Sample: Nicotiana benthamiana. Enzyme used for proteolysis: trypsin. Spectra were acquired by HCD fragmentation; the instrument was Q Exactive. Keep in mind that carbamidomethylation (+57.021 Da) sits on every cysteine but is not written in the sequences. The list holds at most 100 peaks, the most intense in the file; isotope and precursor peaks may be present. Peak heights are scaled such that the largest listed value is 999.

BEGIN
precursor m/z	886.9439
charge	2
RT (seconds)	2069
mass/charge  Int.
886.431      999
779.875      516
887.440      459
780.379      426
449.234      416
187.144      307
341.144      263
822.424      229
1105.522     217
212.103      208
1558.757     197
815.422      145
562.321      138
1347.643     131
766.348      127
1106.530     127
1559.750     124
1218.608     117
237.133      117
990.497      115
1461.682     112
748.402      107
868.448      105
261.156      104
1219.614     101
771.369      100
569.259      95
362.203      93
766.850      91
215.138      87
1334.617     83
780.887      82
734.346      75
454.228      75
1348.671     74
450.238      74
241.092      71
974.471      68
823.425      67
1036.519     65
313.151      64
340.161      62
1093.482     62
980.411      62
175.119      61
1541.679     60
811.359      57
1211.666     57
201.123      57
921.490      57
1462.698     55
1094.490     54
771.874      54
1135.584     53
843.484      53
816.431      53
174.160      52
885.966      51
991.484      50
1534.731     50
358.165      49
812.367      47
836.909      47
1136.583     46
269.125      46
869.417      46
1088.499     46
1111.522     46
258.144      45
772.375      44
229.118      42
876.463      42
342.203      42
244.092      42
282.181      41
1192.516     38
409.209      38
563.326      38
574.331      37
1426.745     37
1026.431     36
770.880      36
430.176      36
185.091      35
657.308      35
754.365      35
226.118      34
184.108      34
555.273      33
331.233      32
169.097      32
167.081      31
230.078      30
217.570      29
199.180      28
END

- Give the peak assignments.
  PN-CO internal at 184.11; a2 at 187.14; IS internal at 201.12; PN internal at 212.10; b2 at 215.14; LD internal at 229.12; DN internal at 230.08; NE internal at 244.09; y2 at 261.16; PNE internal at 341.14; y3 at 362.20; b4-NH3 at 409.21; y4 at 449.23; y4 13C at 450.24; LPNE internal at 454.23; b5 at 555.27; y5 at 562.32; y5 13C at 563.33; PNELD internal at 569.26; y6 at 748.40; b7-NH3 at 766.35; y13-H2O 2+ at 770.88; y13-NH3 2+ at 771.37; y13-NH3 2+ 13C at 771.87; y13-NH3 2+ 13C2 at 772.38; y13 2+ at 779.88; y13 2+ 13C at 780.38; y13 2+ 13C2 at 780.89; y7 at 876.46; y8 at 990.50; y9-NH3 at 1088.50; y9 at 1105.52; y9 13C at 1106.53; y10 at 1218.61; y10 13C at 1219.61; y11 at 1347.64; y12 at 1461.68; y13 at 1558.76; y13 13C at 1559.75

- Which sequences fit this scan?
  TLPNELDNQWISTNK [99%]

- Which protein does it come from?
  Protein TIC 214 (TIC214, Q3C1P6, Nicotiana sylvestris), residues 454 to 468 (other genes whose proteins hold it: 1).

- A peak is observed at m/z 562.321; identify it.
  Identity of m/z 562.321: y5 - the last 5 residues (ISTNK), charge 1+.

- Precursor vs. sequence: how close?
  The calculated m/z is 886.9443, so the error is -0.5 ppm.

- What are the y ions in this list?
  y2, y3, y4, y5, y6, y7, y8, y9, y10, y11, y12 and y13.